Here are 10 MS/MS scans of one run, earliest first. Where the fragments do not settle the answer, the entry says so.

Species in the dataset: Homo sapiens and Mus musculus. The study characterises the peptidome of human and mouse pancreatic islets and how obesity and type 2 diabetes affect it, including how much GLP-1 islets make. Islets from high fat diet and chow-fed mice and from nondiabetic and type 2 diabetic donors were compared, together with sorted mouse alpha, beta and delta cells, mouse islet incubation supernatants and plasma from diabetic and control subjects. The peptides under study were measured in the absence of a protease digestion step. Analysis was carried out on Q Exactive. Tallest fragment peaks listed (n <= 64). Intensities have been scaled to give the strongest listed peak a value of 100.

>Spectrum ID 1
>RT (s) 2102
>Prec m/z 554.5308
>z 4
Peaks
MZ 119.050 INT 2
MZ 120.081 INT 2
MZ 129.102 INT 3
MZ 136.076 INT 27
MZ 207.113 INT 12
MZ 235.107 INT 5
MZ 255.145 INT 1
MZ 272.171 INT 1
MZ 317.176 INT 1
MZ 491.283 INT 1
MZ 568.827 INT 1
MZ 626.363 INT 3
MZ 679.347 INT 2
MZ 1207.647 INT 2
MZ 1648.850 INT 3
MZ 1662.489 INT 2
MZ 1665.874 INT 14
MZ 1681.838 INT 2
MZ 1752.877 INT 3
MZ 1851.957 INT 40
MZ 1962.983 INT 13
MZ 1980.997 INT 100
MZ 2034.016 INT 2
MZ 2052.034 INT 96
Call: YAEWSQRSPERQAPSGIPR
Certainty: fairly confident
Other contenders: -
PTMs: none | Formula: C96H147N31O30 | Calculated mass: 2214.0930 Da | Species: Mus musculus
Fragment ions: y2 272.171, y6 626.363, y9^2 491.283, y11 1207.647, y15 1665.874, y16 1851.957, y17 1980.997, y18 2052.034, b2 235.107, y2-NH3 255.145, y15-NH3 1648.850, y17-H2O 1962.983, y18-H2O 2034.016, a2 207.113, internal PERQAP 679.347, immonium Y 136.076

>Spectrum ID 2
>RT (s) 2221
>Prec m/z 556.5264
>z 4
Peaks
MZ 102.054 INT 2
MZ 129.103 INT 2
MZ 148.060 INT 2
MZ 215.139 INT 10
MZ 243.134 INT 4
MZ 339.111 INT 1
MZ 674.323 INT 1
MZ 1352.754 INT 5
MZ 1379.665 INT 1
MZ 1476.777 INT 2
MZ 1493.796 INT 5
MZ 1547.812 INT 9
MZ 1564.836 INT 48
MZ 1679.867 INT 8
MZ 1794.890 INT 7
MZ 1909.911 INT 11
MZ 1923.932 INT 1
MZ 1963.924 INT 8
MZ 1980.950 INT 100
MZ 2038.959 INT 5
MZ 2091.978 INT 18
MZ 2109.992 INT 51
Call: LEGEDDPDRSMKLSFRTRA
Certainty: fairly confident
Other contenders: -
PTMs: none | Formula: C92H151N29O33S | Calculated mass: 2222.0750 Da | Species: Mus musculus
Fragment ions: y11 1352.754, y13 1564.836, y14 1679.867, y15 1794.890, y16 1923.932, y17 1980.950, y18 2109.992, b2 243.134, y13-NH3 1547.812, y17-NH3 1963.924, y18-H2O 2091.978, a2 215.139, immonium E 102.054

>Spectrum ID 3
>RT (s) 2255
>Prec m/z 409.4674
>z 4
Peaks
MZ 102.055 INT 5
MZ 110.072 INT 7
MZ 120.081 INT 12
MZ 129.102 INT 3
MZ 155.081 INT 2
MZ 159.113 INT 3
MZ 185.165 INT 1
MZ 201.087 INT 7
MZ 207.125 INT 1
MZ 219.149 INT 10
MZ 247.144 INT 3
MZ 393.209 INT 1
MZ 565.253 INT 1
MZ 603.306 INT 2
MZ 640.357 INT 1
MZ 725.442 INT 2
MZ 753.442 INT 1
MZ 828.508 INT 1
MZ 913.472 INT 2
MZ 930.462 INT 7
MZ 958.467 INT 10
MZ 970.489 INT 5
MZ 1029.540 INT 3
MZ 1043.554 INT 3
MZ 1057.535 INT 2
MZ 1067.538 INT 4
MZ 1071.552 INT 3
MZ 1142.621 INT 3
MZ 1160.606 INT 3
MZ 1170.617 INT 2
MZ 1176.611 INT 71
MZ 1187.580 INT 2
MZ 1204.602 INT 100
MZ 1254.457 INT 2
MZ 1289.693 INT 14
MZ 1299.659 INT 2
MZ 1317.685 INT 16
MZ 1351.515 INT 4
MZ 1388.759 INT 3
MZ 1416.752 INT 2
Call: FVKQHLC[Carbamidomethyl]GPHLVEA
Certainty: confident
Other contenders: -
PTMs: carbamidomethylation on C7 | Formula: C74H115N21O19S | Calculated mass: 1633.8399 Da | Species: Mus musculus
Fragment ions: b2 247.144, b5 640.357, b6 753.442, b7 913.472, b8 970.489, b9 1067.538, b10 1204.602, b11 1317.685, b12 1416.752, y2-H2O 201.087, b10-NH3 1187.580, b11-H2O 1299.659, a2 219.149, a6 725.442, a10 1176.611, a11 1289.693, a12 1388.759, internal GP 155.081, immonium E 102.055, immonium H 110.072, immonium F 120.081

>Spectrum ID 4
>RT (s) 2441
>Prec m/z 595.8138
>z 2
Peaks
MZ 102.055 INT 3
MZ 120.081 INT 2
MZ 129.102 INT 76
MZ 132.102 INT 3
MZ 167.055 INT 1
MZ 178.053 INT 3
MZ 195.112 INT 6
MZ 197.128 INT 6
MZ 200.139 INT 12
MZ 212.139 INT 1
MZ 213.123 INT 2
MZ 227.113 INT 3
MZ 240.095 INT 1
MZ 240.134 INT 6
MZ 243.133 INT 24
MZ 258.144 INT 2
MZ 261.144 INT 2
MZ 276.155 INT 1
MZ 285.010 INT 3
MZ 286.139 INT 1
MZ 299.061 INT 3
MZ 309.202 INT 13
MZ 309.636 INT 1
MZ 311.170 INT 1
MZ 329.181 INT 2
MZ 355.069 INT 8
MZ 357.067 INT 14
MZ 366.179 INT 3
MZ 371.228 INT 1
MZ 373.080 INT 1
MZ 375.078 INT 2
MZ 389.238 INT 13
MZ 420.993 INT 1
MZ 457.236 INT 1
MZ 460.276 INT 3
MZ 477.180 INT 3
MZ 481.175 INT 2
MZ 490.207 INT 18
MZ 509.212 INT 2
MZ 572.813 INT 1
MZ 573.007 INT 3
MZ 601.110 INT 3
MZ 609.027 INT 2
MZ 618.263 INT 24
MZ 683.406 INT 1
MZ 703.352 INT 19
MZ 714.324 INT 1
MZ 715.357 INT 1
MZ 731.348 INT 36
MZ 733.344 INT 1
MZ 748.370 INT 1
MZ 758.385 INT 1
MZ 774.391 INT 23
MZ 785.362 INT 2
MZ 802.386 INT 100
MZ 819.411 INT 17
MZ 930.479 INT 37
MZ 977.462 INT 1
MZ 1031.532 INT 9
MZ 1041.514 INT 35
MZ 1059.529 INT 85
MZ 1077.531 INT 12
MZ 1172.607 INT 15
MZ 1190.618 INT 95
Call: SRMDQLAKEL
Certainty: fairly confident
Other contenders: -
PTMs: none | Formula: C49H87N15O17S | Calculated mass: 1189.6125 Da | Species: Mus musculus
Fragment ions: y1 132.102, y2 261.144, y3 389.238, y4 460.276, b4 490.207, b5 618.263, b5^2 309.636, b6 731.348, b6^2 366.179, b7 802.386, b8 930.479, b9 1059.529, y2-H2O 243.133, y3-H2O 371.228, y6-H2O 683.406, b2-NH3 227.113, b6-NH3 714.324, b7-NH3 785.362, b8-NH3^2 457.236, b9-H2O 1041.514, a6 703.352, a7 774.391, a9 1031.532, precursor 1190.618, internal AK 200.139, internal KE-H2O 240.134, internal KE 258.144, internal AKE-H2O 311.170, internal AKE 329.181, immonium E 102.055

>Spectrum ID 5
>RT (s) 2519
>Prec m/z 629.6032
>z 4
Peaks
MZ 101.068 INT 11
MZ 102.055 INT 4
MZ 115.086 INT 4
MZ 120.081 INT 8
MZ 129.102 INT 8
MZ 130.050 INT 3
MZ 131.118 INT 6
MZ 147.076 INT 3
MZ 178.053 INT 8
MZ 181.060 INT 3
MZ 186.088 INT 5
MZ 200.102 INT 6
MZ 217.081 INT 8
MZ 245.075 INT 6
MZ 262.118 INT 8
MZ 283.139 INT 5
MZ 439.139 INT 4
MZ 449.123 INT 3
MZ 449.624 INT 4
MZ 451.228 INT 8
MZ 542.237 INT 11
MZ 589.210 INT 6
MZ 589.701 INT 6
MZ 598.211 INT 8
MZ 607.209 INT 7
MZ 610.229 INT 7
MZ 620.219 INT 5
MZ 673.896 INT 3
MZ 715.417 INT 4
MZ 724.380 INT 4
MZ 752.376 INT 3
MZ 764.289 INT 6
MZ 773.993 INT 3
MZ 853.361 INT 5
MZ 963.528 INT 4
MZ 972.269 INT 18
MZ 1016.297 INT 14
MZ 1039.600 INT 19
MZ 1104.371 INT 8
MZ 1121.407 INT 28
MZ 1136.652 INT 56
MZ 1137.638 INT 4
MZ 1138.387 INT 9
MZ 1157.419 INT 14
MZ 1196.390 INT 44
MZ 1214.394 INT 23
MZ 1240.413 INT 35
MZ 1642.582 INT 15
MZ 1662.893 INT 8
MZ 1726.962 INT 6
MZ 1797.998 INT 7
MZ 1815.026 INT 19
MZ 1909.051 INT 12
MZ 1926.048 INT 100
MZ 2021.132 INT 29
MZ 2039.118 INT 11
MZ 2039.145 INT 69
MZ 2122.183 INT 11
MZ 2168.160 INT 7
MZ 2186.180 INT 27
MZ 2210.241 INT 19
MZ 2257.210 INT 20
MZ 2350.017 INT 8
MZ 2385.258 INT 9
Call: FNIDKAKNLRAKAAANAQLM[Oxidation]AQI-[Amidated]
Certainty: fairly confident
Other contenders: -
PTMs: oxidation on M20 and amidation on the C-terminus | Formula: C109H187N35O31S | Calculated mass: 2514.3853 Da | Species: Mus musculus
Fragment ions: y1 131.118, b2 262.118, b16 1726.962, b17 1797.998, b18 1926.048, b18^2 963.528, b19 2039.145, b20 2186.180, b21 2257.210, b22 2385.258, b18-NH3 1909.051, b19-H2O 2021.132, b20-CH4SO 2122.183, b20-H2O 2168.160, immonium Q 101.068, immonium F 120.081

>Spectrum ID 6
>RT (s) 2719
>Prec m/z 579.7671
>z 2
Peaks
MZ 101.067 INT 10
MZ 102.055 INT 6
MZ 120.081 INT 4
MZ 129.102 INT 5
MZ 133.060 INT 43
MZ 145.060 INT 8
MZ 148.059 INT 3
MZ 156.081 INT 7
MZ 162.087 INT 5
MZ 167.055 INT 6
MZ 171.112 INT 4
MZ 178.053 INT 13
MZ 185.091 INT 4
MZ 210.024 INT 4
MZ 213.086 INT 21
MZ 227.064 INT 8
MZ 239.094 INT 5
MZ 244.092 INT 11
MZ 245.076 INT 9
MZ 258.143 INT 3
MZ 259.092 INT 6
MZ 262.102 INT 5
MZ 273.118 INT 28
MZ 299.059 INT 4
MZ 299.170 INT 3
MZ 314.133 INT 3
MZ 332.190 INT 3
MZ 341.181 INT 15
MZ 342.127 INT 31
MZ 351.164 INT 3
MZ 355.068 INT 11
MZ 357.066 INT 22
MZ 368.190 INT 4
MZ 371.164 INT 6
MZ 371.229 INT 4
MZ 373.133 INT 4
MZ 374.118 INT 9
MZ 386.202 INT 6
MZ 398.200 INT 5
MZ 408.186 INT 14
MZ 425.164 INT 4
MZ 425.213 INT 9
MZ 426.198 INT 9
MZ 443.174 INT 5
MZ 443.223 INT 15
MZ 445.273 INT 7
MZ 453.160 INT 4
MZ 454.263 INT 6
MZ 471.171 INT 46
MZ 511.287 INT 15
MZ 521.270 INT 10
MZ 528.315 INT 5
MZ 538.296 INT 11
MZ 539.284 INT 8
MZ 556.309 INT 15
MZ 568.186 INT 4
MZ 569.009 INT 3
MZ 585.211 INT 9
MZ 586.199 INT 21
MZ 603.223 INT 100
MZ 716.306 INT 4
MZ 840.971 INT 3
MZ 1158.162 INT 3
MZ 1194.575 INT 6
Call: SGQLGLPDEEN
Certainty: confident
Other contenders: -
PTMs: none | Formula: C47H75N13O21 | Calculated mass: 1157.5200 Da | Species: Mus musculus
Fragment ions: y1 133.060, y2 262.102, y5 603.223, y6 716.306, b2 145.060, b3 273.118, b4 386.202, b5 443.223, b6 556.309, y2-H2O 244.092, y2-NH3 245.076, y3-H2O 373.133, y3-NH3 374.118, y5-H2O 585.211, y5-NH3 586.199, b4-H2O 368.190, b5-H2O 425.213, b5-NH3 426.198, b6-H2O 538.296, b6-NH3 539.284, a6 528.315, internal LG 171.112, internal PD-CO 185.091, internal PD 213.086, internal EE 259.092, internal GQL 299.170, internal PDE 342.127, internal PDEE 471.171, immonium E 102.055

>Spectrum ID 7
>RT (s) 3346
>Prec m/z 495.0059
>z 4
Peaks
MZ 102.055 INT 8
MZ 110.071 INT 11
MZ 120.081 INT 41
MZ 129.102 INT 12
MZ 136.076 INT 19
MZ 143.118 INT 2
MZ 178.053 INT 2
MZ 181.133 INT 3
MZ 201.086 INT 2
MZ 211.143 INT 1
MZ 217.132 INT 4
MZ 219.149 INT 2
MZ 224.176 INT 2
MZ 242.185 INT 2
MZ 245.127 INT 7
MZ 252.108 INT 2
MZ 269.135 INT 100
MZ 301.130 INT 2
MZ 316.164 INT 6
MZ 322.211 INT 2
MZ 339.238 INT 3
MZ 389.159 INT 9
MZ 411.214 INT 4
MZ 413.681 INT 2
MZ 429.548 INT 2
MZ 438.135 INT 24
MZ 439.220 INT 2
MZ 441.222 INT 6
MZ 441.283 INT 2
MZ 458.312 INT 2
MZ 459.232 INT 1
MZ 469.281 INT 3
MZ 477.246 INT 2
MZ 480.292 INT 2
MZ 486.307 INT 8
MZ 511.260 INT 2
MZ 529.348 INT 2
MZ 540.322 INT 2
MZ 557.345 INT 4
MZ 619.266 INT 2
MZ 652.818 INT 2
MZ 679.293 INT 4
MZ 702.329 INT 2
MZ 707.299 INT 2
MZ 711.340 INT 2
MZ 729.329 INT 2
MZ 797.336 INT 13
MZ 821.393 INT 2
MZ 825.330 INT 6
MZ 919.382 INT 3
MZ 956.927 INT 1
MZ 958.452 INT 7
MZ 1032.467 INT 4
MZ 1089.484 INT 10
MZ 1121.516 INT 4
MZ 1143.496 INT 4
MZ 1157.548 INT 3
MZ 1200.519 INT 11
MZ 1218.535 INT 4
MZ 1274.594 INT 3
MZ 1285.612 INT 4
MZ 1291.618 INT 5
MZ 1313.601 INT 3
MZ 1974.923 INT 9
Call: KLPFAEGLYHFYHNGLA
Certainty: confident
Other contenders: -
PTMs: none | Formula: C96H133N23O23 | Calculated mass: 1975.9945 Da
Fragment ions: y5 511.260, y7 821.393, y8 958.452, y9 1121.516, y11 1291.618, b2 242.185, b3 339.238, b4 486.307, b5 557.345, y11-NH3 1274.594, b2-H2O 224.176, b3-NH3 322.211, b4-NH3 469.281, b5-NH3 540.322, a4 458.312, a5 529.348, internal PFA 316.164, immonium E 102.055, immonium H 110.071, immonium F 120.081, immonium Y 136.076

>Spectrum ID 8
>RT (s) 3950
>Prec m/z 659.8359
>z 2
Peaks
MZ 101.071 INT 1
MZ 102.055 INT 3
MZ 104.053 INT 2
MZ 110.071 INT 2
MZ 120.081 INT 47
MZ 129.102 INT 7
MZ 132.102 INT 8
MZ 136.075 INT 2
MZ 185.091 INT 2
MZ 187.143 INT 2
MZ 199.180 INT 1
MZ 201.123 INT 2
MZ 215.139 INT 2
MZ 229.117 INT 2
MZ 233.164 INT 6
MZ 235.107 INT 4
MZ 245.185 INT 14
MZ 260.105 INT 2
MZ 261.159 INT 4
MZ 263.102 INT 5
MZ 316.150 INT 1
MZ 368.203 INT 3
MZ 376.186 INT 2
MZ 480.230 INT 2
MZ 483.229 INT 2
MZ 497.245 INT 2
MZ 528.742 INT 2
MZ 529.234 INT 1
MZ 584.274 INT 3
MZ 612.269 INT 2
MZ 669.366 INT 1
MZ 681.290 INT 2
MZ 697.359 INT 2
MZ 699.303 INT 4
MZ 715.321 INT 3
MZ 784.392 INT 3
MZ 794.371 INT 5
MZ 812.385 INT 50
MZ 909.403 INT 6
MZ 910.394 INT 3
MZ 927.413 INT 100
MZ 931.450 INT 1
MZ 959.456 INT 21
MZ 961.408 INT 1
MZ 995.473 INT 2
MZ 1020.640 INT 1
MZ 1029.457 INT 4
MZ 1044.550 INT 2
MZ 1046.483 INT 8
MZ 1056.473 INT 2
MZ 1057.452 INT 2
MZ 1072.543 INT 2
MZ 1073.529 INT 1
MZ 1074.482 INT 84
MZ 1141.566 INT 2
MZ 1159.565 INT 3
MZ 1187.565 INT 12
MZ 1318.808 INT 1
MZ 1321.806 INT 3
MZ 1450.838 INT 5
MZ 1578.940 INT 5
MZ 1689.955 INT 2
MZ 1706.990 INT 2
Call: DPNRESLDFLL
Certainty: confident
Other contenders: -
PTMs: none | Formula: C58H91N15O20 | Calculated mass: 1317.6565 Da | Species: Mus musculus
Fragment ions: y1 132.102, y2 245.185, b4 483.229, b5 612.269, b6 699.303, b7 812.385, b8 927.413, b9 1074.482, b10 1187.565, b6-H2O 681.290, b7-H2O 794.371, b8-H2O 909.403, b8-NH3 910.394, b9-H2O 1056.473, b9-NH3 1057.452, b9-H2O^2 528.742, b9-NH3^2 529.234, a2 185.091, a5 584.274, a7 784.392, a9 1046.483, a10 1159.565, internal SL 201.123, internal LD 229.117, internal FL-CO 233.164, internal DF-CO 235.107, internal FL 261.159, internal DF 263.102, internal SLD 316.150, internal PNR 368.203, internal LDF 376.186, internal PNRE 497.245, internal PNRESL 697.359, immonium E 102.055, immonium F 120.081

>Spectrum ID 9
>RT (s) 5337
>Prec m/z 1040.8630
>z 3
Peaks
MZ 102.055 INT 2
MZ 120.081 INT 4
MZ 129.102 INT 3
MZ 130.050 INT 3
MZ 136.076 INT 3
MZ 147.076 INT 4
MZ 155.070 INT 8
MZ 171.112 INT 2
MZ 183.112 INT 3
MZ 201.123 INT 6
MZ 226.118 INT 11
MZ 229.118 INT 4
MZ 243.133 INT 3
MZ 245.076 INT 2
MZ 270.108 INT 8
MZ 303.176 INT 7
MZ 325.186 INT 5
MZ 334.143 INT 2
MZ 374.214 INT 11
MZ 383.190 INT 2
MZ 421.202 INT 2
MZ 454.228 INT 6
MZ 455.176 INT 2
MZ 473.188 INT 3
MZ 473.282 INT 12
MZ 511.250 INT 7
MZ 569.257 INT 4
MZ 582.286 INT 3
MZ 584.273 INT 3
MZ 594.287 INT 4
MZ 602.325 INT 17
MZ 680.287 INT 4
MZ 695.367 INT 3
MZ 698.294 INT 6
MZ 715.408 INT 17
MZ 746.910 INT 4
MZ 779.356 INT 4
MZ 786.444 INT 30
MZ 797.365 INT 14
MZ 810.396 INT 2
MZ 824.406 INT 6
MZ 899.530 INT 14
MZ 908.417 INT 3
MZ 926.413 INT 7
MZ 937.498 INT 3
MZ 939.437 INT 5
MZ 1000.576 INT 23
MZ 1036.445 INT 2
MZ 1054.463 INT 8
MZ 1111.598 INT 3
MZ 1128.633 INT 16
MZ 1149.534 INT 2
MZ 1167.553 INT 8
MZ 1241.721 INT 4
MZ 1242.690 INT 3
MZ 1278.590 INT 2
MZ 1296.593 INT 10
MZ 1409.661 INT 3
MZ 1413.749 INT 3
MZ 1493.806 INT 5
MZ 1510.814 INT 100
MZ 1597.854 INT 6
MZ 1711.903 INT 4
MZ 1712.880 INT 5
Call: unknown

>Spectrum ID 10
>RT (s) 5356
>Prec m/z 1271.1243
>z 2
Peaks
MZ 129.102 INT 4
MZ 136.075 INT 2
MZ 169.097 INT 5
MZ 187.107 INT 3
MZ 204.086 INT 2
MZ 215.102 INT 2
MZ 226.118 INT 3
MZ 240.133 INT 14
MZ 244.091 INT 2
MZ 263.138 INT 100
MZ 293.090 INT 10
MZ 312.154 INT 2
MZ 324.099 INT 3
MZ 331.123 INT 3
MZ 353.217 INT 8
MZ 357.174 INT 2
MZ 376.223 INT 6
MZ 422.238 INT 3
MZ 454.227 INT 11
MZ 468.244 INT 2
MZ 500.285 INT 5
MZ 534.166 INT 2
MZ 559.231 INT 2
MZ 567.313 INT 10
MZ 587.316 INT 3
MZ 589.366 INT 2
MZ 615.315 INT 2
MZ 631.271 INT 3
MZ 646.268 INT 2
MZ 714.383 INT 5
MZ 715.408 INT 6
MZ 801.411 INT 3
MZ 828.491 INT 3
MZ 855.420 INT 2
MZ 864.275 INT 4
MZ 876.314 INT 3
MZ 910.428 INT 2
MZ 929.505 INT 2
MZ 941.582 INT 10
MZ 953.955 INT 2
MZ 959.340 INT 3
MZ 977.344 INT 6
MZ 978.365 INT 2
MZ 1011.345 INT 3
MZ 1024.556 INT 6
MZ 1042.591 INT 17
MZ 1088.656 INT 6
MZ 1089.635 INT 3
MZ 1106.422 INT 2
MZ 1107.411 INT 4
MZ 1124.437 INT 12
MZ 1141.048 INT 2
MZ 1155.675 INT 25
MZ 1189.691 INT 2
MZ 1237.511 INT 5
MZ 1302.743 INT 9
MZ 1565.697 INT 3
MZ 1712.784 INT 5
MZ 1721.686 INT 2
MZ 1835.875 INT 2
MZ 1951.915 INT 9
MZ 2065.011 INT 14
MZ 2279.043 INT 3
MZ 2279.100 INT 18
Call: DVPAALFSKLLFTDDSDSENLPF
Certainty: confident
Other contenders: -
PTMs: none | Formula: C116H173N25O39 | Calculated mass: 2540.2323 Da | Species: Mus musculus
Fragment ions: y2 263.138, y3 376.223, b2 215.102, b3 312.154, b5 454.227, b6 567.313, b7 714.383, b8 801.411, b9 929.505, b10 1042.591, b11 1155.675, b12 1302.743, b21 2279.100, a2 187.107, internal PA 169.097, internal PAA 240.133, internal EN 244.091, internal SEN 331.123, internal PAAL 353.217, internal ENL 357.174, internal PAALF 500.285, internal PAALFS 587.316